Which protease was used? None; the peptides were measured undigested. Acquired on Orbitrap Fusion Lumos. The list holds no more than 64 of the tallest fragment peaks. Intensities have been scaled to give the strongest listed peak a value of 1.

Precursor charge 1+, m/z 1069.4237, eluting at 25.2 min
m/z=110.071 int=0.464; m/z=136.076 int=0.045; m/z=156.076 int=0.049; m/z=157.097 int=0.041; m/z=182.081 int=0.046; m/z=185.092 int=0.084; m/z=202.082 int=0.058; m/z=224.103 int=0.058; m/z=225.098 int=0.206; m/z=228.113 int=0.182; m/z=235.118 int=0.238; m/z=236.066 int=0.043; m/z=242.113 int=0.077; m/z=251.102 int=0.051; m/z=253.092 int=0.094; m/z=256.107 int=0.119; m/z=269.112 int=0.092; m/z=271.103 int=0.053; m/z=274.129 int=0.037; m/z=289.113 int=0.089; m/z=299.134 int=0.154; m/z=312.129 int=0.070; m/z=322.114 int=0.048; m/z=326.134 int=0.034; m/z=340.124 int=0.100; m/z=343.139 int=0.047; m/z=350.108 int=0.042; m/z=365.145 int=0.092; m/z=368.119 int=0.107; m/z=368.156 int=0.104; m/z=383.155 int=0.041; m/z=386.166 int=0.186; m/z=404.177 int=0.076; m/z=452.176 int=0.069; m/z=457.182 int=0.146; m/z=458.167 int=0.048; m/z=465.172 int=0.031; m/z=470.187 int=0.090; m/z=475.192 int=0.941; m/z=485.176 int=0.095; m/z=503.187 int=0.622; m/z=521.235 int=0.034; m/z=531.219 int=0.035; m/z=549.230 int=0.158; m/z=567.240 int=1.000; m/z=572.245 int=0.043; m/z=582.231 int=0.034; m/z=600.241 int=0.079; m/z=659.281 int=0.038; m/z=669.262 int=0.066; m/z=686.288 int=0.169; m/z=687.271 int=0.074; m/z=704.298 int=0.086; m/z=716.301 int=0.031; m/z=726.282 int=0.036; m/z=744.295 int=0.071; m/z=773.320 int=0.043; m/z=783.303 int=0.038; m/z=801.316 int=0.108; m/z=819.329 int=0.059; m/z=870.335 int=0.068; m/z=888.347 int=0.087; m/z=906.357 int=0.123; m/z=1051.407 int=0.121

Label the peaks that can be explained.
182.08 (y1), 269.11 (y2), 326.13 (y3), 383.16 (y4), 470.19 (y5), 567.24 (y6), 704.30 (y7), 819.33 (y8), 906.36 (y9), 251.10 (b2), 503.19 (b4), 600.24 (b5), 687.27 (b6), 744.30 (b7), 801.32 (b8), 888.35 (b9), 365.15 (y4-H2O), 452.18 (y5-H2O), 549.23 (y6-H2O), 686.29 (y7-H2O), 582.23 (b5-H2O), 669.26 (b6-H2O), 726.28 (b7-H2O), 783.30 (b8-H2O), 870.34 (b9-H2O), 475.19 (a4), 572.25 (a5), 659.28 (a6), 716.30 (a7), 773.32 (a8), 1051.41 (precursor-H2O), 157.10 (internal-PS-CO), 185.09 (internal-PS), 202.08 (internal-SGG), 224.10 (internal-PSG-H2O), 225.10 (internal-DH-CO), 235.12 (internal-HP), 242.11 (internal-PSG), 253.09 (internal-DH), 289.11 (internal-SGGS), 299.13 (internal-PSGG), 322.11 (internal-SDH-H2O), 340.12 (internal-SDH), 386.17 (internal-PSGGS), 110.07 (immonium H), 136.08 (immonium Y)

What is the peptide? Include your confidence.
YSDHPSGGSY [99%]

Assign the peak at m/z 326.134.
At m/z 326.134 the ion is y3, which denotes the last 3 residues (GSY), charge 1+.

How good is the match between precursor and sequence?
m/z (calc) = 1069.4221; error = +1.5 ppm.

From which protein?
RNA-binding motif protein, X chromosome (RBMX, P38159), residues 272 to 281; it is shared, with other genes numbering 1.

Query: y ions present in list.
y1, y2, y3, y4, y5, y6, y7, y8 and y9.